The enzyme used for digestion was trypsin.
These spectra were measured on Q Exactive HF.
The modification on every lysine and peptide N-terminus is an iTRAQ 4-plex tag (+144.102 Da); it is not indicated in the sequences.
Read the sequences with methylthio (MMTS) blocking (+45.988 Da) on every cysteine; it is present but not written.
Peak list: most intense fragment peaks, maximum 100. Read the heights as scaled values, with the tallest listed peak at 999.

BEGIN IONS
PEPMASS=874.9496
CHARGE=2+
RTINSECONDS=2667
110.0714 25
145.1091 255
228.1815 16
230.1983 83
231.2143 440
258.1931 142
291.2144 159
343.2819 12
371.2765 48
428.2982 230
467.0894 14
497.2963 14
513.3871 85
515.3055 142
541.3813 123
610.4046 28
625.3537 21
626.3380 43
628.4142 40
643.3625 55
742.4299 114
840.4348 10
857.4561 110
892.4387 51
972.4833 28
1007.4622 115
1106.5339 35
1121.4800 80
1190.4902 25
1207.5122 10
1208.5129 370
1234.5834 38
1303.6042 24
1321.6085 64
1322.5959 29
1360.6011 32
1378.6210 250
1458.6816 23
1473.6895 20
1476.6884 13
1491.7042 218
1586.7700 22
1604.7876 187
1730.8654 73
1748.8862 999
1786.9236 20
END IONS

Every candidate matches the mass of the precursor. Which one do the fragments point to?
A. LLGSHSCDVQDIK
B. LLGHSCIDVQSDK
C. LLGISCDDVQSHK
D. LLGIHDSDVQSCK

Pick C, LLGISCDDVQSHK. Per candidate, the matched b and y ions number 9 for A, 8 for B, 20 for C and 10 for D.

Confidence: 99%
Labelled peaks: 110.07 = imm. H, 145.11 = whole tag, 230.20 = a1, 258.19 = b1, 291.21 = y1, 343.28 = a2, 371.28 = b2, 428.30 = b3, 467.09 = internal SCDD, 497.30 = y3-H2O, 513.39 = a4, 515.31 = y3, 541.38 = b4, 610.40 = b5-H2O, 625.35 = y4-H2O, 626.34 = y4-NH3, 628.41 = b5, 643.36 = y4, 742.43 = y5, 840.43 = y6-NH3, 857.46 = y6, 892.44 = b7, 972.48 = y7, 1007.46 = b8, 1106.53 = b9, 1121.48 = y8, 1208.51 = y9, 1234.58 = b10, 1303.60 = b11-H2O, 1360.60 = y11-H2O, 1378.62 = y11, 1458.68 = b12, 1473.69 = y12-H2O, 1491.70 = y12, 1748.89 = parent